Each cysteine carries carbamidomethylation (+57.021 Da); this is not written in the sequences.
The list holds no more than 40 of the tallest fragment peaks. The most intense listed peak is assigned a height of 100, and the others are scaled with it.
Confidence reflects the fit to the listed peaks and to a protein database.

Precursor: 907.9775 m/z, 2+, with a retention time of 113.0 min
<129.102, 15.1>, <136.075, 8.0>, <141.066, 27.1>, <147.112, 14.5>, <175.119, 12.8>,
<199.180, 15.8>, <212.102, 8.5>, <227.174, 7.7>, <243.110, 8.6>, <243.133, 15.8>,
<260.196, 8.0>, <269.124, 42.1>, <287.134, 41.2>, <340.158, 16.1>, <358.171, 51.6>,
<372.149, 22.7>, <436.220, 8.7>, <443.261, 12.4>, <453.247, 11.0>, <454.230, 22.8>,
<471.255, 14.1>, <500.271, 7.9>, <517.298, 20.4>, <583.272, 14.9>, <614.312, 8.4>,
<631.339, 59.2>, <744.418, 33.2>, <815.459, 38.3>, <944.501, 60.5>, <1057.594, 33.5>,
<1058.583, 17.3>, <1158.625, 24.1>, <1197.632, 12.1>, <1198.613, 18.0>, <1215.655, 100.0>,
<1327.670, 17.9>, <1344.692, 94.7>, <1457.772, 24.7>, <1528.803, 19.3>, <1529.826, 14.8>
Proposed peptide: GTQALEGTIEAINQEIK (prob. 99%)
Calculated monoisotopic mass: 1813.9422 Da | Error: -0.9 ppm | Cleavages seen: 13 of 16 | Protein: TLN (MEDL_3170, A0A8S3PY79) | Location: 526-542 | Protein's organism: Mytilus edulis
Marked peaks: y1-H2O+ 129.10; b2-H2O+ 141.07; y1+ 147.11; NQ internal 243.11; LE internal 243.13; y2+ 260.20; b3-H2O+ 269.12; b3+ 287.13; b4-H2O+ 340.16; b4+ 358.17; NQE internal 372.15; a5+ 443.26; b5-H2O+ 453.25; b5-NH3+ 454.23; b5+ 471.26; y4-NH3+ 500.27; y4+ 517.30; b6-NH3+ 583.27; y5-NH3+ 614.31; y5+ 631.34; y6+ 744.42; y7+ 815.46; y8+ 944.50; y9+ 1057.59; y10+ 1158.63; y11-H2O+ 1197.63; y11+ 1215.66; y12-NH3+ 1327.67; y12+ 1344.69; y13+ 1457.77; y14+ 1528.80

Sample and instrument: Sample organism: Mytilus edulis. Experimental condition: material: digestive gland mitochondria; extract: phosphoprotein enrichment; treatment: normoxic control. Peptides were produced with trypsin as the protease. Spectrometer: Q Exactive.